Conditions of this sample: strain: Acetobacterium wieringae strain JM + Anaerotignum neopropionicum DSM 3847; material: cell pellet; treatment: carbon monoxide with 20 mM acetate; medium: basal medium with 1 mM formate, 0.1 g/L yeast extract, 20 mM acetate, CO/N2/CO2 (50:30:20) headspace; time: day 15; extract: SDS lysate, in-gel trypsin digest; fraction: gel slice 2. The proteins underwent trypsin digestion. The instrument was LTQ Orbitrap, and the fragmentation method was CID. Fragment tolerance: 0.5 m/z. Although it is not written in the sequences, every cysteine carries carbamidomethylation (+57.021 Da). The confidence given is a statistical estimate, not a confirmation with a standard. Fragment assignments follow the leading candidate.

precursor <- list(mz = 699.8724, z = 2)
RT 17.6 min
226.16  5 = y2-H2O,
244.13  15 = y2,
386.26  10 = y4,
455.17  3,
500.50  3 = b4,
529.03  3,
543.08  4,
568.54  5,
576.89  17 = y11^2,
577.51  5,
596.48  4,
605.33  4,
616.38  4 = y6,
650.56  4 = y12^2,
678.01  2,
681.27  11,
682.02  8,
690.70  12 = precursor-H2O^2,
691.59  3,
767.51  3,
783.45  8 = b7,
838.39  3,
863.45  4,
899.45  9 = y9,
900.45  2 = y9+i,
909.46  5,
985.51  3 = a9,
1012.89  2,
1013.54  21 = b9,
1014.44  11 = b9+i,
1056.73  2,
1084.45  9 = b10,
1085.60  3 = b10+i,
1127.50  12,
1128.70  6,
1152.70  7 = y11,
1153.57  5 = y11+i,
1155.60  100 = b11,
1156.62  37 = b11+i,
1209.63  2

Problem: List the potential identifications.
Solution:
1) VFPRPGETEAAPK: 0.99

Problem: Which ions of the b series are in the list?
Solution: b4, b7, b9, b10 and b11.

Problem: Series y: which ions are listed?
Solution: y2, y4, y6, y9, y11 and y12.